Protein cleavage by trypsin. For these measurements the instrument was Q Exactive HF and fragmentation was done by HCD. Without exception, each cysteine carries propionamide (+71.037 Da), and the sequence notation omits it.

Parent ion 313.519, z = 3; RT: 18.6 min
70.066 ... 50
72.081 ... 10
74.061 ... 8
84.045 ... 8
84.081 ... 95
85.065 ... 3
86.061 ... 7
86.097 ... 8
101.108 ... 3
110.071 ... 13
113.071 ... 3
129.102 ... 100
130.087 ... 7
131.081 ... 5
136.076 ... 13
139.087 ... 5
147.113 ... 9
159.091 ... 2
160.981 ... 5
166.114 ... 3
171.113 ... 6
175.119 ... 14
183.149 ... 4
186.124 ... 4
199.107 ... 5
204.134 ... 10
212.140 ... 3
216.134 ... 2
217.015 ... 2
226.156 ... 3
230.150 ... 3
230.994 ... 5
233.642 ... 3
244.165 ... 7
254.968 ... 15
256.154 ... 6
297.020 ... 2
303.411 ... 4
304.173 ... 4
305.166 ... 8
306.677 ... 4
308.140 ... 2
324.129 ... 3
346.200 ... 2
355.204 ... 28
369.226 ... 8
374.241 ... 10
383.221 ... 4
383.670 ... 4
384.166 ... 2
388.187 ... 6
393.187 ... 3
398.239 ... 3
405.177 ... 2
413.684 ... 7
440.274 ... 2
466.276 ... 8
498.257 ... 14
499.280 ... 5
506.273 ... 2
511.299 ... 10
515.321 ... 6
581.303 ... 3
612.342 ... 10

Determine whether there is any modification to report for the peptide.
Negative.

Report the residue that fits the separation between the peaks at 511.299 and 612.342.
Between the peaks lies a gap of 101.043, matching threonine (T), for which the residue mass is 101.048.

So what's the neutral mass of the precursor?
Multiplying (m/z − 1.00728) by 3 gives a neutral mass of 937.535 Da.

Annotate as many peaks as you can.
{"imm P": 70.066, "y1(2+)": 74.061, "imm K-NH3": 84.081, "imm L/I": 86.097, "imm K": 101.108, "imm H": 110.071, "y1-H2O": 129.102, "y1-NH3": 130.087, "y1": 147.113, "y2-H2O": 186.124, "y2": 204.134, "b2-H2O": 212.140, "b2": 230.150, "y5(2+)": 256.154, "y6(2+)": 306.677, "y7-H2O(2+)": 346.200, "y7(2+)": 355.204, "y4": 374.241, "internal-PTHG": 393.187, "internal-PTHGI": 506.273, "y5": 511.299, "y6": 612.342}

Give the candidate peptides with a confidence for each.
- TKPTHGIGK (0.99)

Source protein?
Large ribosomal subunit protein mL48 (MRPL48, Q96GC5), residues 50 to 58.